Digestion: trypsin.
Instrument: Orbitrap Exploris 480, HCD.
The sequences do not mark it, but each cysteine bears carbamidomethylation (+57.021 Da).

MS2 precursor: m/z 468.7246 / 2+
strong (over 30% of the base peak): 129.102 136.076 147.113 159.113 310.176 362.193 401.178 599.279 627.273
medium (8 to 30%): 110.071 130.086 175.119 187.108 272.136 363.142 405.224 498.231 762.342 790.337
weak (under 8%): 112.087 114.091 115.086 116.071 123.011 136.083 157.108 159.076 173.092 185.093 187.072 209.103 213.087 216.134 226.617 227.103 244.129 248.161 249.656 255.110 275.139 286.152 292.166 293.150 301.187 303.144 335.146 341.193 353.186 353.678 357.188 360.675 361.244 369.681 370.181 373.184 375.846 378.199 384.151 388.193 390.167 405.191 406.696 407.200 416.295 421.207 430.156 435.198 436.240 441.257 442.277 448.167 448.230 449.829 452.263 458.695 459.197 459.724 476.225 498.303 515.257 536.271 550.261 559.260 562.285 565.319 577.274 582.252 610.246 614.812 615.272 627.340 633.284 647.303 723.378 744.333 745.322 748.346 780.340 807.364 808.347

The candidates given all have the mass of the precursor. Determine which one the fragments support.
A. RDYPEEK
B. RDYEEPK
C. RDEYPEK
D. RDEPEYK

D; RDEPEYK.

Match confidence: very strong
Explained peaks:
112.087  R-NH3 immonium
129.102  y1-H2O
130.086  y1-NH3
136.076  Y immonium
147.113  y1
227.103  internal EP
255.110  b2-NH3
272.136  b2
292.166  y2-H2O
293.150  y2-NH3
310.176  y2
373.184  a3
384.151  b3-NH3
390.167  internal PEY
401.178  b3
421.207  y3-H2O
459.724  p-H2O++
498.231  b4
536.271  y4
599.279  a5
610.246  b5-NH3
627.273  b5
647.303  y5-H2O
762.342  a6
780.340  y6
790.337  b6